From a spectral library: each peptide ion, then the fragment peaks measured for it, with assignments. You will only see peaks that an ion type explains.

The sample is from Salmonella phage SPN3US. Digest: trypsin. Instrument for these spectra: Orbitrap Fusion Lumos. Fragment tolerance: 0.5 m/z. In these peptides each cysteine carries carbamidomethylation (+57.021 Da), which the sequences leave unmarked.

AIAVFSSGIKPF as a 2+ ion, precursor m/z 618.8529
120.2	282	immonium F
157.1	713	a2
185.2	747	b2
256.2	999	b3
263.2	522	y2
327.2	232	a4
355.3	275	b4
391.3	367	y3
474.2	161	a5
561.3	111	y5
610.0	73	precursor-H2O++
648.4	166	y6
735.4	269	y7
882.5	502	y8
981.5	145	y9
1052.6	305	y10
Conf.: high